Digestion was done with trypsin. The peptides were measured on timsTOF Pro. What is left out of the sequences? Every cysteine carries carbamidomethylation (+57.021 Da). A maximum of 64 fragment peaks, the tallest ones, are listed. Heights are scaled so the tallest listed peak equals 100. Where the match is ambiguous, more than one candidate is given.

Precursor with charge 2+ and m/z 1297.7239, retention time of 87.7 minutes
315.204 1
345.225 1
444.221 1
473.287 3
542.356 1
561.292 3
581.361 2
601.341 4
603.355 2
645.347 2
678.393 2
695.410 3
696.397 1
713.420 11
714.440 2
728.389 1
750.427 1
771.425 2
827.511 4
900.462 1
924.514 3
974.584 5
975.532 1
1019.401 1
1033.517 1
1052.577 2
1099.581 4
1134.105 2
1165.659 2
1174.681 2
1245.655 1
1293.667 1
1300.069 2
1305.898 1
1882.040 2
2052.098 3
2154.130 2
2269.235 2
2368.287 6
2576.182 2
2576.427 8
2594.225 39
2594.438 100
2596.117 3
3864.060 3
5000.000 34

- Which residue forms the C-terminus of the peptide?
  Arginine [R].

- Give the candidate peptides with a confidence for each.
  LITITGNPNQIQQAQFLLQQAVR
Posterior probability: 99%

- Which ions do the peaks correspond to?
  345.225 y3, 473.287 y4, 601.341 y5, 827.511 y7, 974.584 y8, 1882.040 y16, 2154.130 y19, 1134.105 y20 2+, 2368.287 y21, 542.356 b5, 713.420 b7, 924.514 b9, 1052.577 b10, 1165.659 b11, 581.361 b6-H2O, 695.410 b7-H2O, 696.397 b7-NH3, 2594.438 p